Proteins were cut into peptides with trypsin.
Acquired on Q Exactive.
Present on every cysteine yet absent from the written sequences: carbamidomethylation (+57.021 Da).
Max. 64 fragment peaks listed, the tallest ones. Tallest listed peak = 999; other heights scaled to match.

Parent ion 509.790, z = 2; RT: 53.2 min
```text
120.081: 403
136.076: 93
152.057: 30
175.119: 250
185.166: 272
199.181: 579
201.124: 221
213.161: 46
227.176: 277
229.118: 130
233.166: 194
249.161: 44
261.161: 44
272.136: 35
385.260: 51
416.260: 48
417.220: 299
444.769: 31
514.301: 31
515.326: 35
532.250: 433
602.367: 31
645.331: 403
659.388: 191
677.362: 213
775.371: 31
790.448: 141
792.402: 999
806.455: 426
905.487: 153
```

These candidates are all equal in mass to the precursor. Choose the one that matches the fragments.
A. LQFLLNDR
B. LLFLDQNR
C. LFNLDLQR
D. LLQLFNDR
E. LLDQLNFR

Answer B: LLFLDQNR.

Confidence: confident
Interpreted peaks: 120.081 [imm F] | 175.119 [y1] | 199.181 [a2] | 201.124 [int(LD-CO)] | 227.176 [b2] | 229.118 [int(LD)] | 233.166 [int(LF-CO)] | 261.161 [int(LF)] | 272.136 [y2-NH3] | 417.220 [y3] | 532.250 [y4] | 645.331 [y5] | 775.371 [y6-NH3] | 792.402 [y6] | 905.487 [y7]
Likely also present: LVFGSVGALR (2+), giving 213.161 [b2] | 416.260 [y4] | 602.367 [y6] | 659.388 [y7] | 806.455 [y8]